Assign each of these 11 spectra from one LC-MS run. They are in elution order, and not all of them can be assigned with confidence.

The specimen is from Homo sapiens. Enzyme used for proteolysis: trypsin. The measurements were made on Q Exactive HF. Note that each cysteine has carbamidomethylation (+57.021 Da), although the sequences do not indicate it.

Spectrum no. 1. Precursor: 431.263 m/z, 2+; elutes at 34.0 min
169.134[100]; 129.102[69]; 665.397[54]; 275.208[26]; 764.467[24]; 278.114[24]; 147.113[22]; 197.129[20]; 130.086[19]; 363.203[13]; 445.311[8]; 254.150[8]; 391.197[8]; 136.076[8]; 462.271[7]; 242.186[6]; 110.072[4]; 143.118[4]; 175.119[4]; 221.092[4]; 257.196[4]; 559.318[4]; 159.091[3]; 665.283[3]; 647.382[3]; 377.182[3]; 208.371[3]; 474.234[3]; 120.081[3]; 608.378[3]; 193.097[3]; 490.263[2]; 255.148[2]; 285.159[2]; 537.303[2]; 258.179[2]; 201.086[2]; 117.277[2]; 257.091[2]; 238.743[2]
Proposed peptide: PVGYGIKK
Confidence: 0.99
Theoretical neutral mass: 860.5120 Da
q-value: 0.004
Taxon: Homo sapiens
Observed mass: 860.511 Da
Specificity: one end was not made by the enzyme
Order not fixed by the main ion series: none
Peak identities:
147.113,y1
275.208,y2
445.311,y4
608.378,y5
665.397,y6
764.467,y7
197.129,b2
254.150,b3
474.234,b5
129.102,y1-18
130.086,y1-17
257.196,y2-18
258.179,y2-17
169.134,a2
193.097,internal-GY-28
221.092,internal-GY
242.186,internal-IK
278.114,internal-GYG
377.182,internal-VGYG
391.197,internal-GYGI
462.271,internal-YGIK
136.076,imm(Y)

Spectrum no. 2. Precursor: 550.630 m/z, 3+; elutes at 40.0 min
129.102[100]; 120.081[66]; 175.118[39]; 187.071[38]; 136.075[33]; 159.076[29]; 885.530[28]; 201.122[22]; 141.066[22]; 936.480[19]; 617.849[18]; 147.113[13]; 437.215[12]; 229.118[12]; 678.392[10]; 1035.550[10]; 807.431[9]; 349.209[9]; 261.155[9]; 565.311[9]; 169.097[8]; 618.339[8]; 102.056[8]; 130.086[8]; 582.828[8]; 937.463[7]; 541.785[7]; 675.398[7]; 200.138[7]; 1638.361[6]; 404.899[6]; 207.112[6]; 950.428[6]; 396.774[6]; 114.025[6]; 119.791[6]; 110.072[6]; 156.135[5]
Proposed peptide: GEVEAKVEELKFDR picked at isotope +1
Confidence: 0.99
Theoretical neutral mass: 1647.8468 Da
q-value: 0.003
Taxon: Homo sapiens
Observed mass: 1648.868 Da (M+1 peak)
Order not fixed by the main ion series: G1-E2, V3-E4, A5-K6, F12-D13
Peak identities:
175.118,y1
437.215,y3
565.311,y4
678.392,y5
807.431,y6
936.480,y7
1035.550,y8
617.849,y10^2
187.071,b2
159.076,a2
200.138,internal-AK
201.122,internal-EV-28
229.118,internal-EV
102.056,imm(E)
120.081,imm(F)

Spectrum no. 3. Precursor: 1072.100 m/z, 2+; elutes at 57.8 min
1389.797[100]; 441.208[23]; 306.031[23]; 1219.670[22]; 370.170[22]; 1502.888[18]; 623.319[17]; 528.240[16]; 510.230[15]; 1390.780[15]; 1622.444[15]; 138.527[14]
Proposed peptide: [+42.0106]-VNNASLIGLGYTQTLRPGVK
Confidence: 0.40
Observed mass: 2142.185 Da
Peak identities:
1219.670,y11
1389.797,y13
1502.888,y14
370.170,b3
441.208,b4
528.240,b5
510.230,b5-18
623.319,b6-18

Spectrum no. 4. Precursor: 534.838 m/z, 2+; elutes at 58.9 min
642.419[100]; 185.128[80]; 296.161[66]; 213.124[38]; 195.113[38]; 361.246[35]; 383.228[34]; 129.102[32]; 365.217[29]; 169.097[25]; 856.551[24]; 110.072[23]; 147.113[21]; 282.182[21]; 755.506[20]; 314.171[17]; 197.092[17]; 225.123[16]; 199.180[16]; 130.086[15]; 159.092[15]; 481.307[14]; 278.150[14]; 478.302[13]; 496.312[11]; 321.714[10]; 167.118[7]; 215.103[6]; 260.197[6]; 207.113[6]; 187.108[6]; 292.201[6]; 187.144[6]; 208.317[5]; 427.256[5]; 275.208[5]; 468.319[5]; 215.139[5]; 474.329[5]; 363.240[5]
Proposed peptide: [+26.0157]-VSTLPAITLK
Confidence: 0.85
Theoretical neutral mass: 1067.6590 Da
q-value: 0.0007
Taxon: Homo sapiens
Observed mass: 1067.661 Da
Order not fixed by the main ion series: V1-S2, P5-A6
Peak identities:
147.113,y1
260.197,y2
361.246,y3
474.329,y4
642.419,y6
321.714,y6^2
755.506,y7
856.551,y8
213.124,b2
314.171,b3
427.256,b4
129.102,y1-18
130.086,y1-17
195.113,b2-18
296.161,b3-18
185.128,a2
169.097,internal-PA
187.144,internal-TL-28
215.139,internal-TL
282.182,internal-LPA
383.228,internal-TLPA
496.312,internal-PAITL

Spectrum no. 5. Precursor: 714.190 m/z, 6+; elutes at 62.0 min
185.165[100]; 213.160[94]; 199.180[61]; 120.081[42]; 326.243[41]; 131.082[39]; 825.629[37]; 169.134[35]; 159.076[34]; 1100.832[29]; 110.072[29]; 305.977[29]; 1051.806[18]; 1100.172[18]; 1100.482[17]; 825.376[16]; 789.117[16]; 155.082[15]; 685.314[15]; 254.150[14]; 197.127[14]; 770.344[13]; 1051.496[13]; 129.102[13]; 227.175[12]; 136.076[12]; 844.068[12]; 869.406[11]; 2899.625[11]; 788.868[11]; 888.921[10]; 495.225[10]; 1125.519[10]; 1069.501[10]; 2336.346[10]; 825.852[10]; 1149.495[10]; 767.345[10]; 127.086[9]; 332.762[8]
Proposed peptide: VIIISAEGPVFSSGHDLKELTEEQGRDYHAEVFQTCSK picked at isotope +3
Confidence: 0.60
Observed mass: 4279.096 Da (M+3 peak)
Peak identities:
495.225,y4
770.344,y6
869.406,y7
1069.501,y9
685.314,y11^2
1100.172,y28^3
213.160,b2
326.243,b3
129.102,y1-18
1051.496,y9-18
185.165,a2
127.086,internal-GP-28
131.082,internal-SA-28
155.082,internal-GP
159.076,internal-SA
169.134,internal-PV-28
197.127,internal-PV
199.180,internal-II-28
227.175,internal-II
254.150,internal-GPV
110.072,imm(H)
120.081,imm(F)
136.076,imm(Y)

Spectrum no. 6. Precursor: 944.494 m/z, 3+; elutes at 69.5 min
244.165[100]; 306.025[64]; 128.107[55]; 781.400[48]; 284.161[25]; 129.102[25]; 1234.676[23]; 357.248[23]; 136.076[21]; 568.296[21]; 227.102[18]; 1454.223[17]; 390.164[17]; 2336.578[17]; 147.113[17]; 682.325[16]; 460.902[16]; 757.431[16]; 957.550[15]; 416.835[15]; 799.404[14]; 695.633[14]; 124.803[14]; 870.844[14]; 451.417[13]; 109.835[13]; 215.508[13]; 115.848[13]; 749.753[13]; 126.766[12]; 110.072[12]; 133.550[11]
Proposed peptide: [+42.0106]-IQFHNVKPEYLDAYNSLTEAVLPK
Confidence: 0.40
Observed mass: 2830.460 Da
Peak identities:
147.113,y1
244.165,y2
357.248,y3
757.431,y7
957.550,y9
1234.676,y11
284.161,b2
568.296,b4
682.325,b5
781.400,b6
799.404,b13^2
129.102,y1-18
128.107,a1
227.102,internal-PE
390.164,internal-PEY
110.072,imm(H)
136.076,imm(Y)

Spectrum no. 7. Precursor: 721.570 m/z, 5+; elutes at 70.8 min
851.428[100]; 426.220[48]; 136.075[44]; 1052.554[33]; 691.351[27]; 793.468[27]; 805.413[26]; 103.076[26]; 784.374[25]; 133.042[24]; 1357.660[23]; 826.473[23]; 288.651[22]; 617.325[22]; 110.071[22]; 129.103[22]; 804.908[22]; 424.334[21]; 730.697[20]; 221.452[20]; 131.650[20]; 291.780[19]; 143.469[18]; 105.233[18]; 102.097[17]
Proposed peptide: KFQYLLCVLSYDPTKHPGPPFYVPHAEIER picked at isotope +2
Confidence: 0.60
Observed mass: 3602.814 Da (M+2 peak)
Peak identities:
617.325,y5
851.428,y7
426.220,y7^2
1357.660,y11
804.908,y14^2
691.351,y18^3
793.468,b6
1052.554,b8
805.413,b13-18^2
110.071,imm(H)
133.042,imm(C(cam))
136.075,imm(Y)

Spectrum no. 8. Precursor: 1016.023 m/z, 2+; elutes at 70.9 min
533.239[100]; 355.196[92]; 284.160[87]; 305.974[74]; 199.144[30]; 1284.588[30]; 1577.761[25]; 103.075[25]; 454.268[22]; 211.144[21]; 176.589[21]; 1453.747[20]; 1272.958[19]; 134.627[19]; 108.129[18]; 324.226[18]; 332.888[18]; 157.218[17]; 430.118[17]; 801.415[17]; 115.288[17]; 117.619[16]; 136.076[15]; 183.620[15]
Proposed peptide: [+42.0106]-AIGAVPLIQGEYMIPCEK
Confidence: 0.40
Observed mass: 2030.031 Da
Peak identities:
533.239,y4
1577.761,y13
284.160,b3
355.196,b4
454.268,b5
199.144,a2
211.144,internal-PL
324.226,internal-PLI
136.076,imm(Y)

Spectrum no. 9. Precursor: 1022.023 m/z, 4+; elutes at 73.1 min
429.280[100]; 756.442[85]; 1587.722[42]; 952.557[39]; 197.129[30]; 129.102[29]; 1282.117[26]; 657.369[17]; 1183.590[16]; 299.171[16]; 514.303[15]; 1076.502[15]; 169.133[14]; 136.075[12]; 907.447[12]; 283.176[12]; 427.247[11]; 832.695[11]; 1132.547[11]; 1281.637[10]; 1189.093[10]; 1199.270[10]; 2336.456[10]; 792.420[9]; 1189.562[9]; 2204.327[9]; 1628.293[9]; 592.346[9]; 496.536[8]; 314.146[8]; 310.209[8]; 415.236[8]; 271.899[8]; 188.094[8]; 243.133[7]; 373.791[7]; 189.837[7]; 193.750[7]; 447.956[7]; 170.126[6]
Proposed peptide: KNPFGLVPVLENSQGQLIYESAITCE[+14.0157]YLDEAYPGKK
Confidence: 0.35
Observed mass: 4084.063 Da
Peak identities:
429.280,y4
592.346,y5
792.420,y7
907.447,y8
1183.590,y10
1587.722,y13
1132.547,y19^2
1189.093,y20^2
1281.637,y22^2
657.369,b6
756.442,b7
427.247,b8^2
952.557,b9
129.102,y1-18
169.133,internal-VP-28
197.129,internal-VP
243.133,internal-LE
283.176,internal-PGK
299.171,internal-GQL
310.209,internal-LVP
314.146,internal-QGQ
514.303,internal-PFGLV
136.075,imm(Y)

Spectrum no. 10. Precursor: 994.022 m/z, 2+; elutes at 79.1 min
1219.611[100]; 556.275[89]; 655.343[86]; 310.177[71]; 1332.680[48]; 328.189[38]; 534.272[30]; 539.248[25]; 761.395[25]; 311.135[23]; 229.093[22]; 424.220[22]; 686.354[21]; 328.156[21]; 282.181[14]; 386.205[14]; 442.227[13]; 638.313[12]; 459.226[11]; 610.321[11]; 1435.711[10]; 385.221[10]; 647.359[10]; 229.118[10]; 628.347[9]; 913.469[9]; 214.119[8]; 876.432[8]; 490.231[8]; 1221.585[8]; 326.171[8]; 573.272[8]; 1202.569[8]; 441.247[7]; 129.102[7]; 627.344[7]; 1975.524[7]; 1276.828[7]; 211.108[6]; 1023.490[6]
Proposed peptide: [+27.9949]-ISVNNVLPVFDNLMQQK
Confidence: 0.45
Lower-ranked matches: IS[+27.9949]VNNVLPVFDNLMQQK [0.40]
Taxon: Homo sapiens
Observed mass: 1986.029 Da
Peak identities for the leading candidate:
534.272,y4
647.359,y5
761.395,y6
876.432,y7
1023.490,y8
1219.611,y10
610.321,y10^2
1332.680,y11
229.118,b2
328.189,b3
442.227,b4
556.275,b5
655.343,b6
129.102,y1-18
385.221,y3-18
386.205,y3-17
1202.569,y10-17
211.108,b2-18
310.177,b3-18
424.220,b4-18
539.248,b5-17
638.313,b6-17
627.344,a6
214.119,internal-VN
229.093,internal-NN
441.247,internal-NNVL
459.226,internal-PVFD
490.231,internal-FDNL
573.272,internal-PVFDN
686.354,internal-PVFDNL

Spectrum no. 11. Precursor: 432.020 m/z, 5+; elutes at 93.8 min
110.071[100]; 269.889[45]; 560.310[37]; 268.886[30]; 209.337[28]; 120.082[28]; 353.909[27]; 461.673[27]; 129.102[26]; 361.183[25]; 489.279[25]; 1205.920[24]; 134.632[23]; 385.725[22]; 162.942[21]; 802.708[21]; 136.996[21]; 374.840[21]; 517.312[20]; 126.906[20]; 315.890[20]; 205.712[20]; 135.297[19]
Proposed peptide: HNGPEHWHKDFPIAKGER picked at isotope +1
Confidence: 0.45
Lower-ranked matches: HN[+0.9840]GPEHWHKDFPIAKGER [0.10]
Observed mass: 2155.064 Da (M+1 peak)
Peak identities for the leading candidate:
361.183,y3
489.279,y4
560.310,y5
385.725,y7^2
110.071,imm(H)
120.082,imm(F)